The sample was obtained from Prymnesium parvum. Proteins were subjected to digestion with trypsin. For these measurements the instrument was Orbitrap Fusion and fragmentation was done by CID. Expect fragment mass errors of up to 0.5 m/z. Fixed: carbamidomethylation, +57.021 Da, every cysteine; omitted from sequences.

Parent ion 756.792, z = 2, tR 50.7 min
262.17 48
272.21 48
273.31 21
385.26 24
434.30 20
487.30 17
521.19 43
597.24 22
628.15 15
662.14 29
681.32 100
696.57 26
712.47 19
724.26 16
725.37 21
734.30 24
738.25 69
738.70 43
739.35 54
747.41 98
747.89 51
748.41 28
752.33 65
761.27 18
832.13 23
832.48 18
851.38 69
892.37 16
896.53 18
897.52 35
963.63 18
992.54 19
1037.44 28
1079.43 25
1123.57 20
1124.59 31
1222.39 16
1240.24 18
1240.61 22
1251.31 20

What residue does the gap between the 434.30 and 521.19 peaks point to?
Subtraction gives 86.89, which matches the residue mass of serine (S) (87.03).

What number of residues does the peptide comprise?
Peptide length = 13 residues.

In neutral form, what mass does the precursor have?
M = (m/z − 1.00728) × 2 = 1511.569 Da.

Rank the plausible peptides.
ADECWVACSGDSR (99%)

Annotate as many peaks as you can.
  262.17 y2
  434.30 y4
  521.19 y5
  662.14 b5
  681.32 y6
  712.47 y12-H2O++
  734.30 y7-H2O
  747.41 prec-H2O++
  752.33 y7
  761.27 b6
  832.48 b7
  851.38 y8
  1037.44 y9
  1079.43 b9
  1251.31 b11

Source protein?
PPM-type phosphatase domain-containing protein (AB1Y20_015142, A0AB34JXN6), residues 216 to 228.

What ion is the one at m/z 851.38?
m/z 851.38 is y8: the last 8 residues (VACSGDSR), charge 1+.

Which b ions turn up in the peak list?
b5, b6, b7, b9 and b11.